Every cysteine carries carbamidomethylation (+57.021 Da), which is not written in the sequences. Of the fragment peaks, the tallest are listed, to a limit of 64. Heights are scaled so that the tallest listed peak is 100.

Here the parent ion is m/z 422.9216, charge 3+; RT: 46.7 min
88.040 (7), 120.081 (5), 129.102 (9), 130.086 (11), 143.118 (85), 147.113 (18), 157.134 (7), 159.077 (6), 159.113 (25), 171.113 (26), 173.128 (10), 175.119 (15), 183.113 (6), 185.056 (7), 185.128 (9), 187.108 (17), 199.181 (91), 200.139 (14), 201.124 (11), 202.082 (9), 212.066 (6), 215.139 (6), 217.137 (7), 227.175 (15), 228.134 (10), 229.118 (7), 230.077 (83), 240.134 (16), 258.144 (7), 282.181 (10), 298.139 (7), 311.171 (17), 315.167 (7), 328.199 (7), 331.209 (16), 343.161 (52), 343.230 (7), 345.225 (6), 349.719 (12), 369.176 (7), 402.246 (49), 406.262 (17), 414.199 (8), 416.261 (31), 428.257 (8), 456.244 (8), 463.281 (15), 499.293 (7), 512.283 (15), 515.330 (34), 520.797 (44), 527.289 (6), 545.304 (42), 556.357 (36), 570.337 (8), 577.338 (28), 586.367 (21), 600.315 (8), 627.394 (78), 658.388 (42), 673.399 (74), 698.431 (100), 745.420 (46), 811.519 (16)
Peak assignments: 147.113 [y1 +K], 343.230 [y3 +PV], 556.357 [y5 +GR], 627.394 [y6 +A], 698.431 [y7 +A], 349.719 [y7++], 811.519 [y8 +L], 406.262 [y8++], 463.281 [y9++ +N], 520.797 [y10++ +D], 577.338 [y11++ +L], 227.175 [b2 +LL], 456.244 [b4 +DN], 129.102 [y1-H2O], 130.086 [y1-NH3], 512.283 [y10-NH3++], 199.181 [a2], 343.161 [internal LDN], 414.199 [internal DNLA], 88.040 [D immonium]
Best candidate: LLDNLAAGRPVK
Match confidence: almost certain, 99%
Modified residues: none
Theoretical neutral mass: 1265.7456 Da
Bonds covered: 9 of 11
Protein: NADH-quinone oxidoreductase subunit NuoE (nuoE, A0ABX6EIK2)
Precursor neutral mass: 1265.743 Da
Order not fixed by the main ion series: G8-R9, P10-V11

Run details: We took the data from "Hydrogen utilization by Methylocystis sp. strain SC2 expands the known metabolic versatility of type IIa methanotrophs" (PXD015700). This one is from Methylocystis hydrogenophila. Cell pellets lysed by sonication in 2% sodium deoxycholate with TCEP at 95 °C, alkylated with iodoacetamide, digested with LysC and trypsin, SDC removed with TFA, C18 desalted; label-free LC-MS/MS on Q Exactive. Sample details: strain: SC2; material: cells. Protease: trypsin. Mass spectrometer: Q Exactive.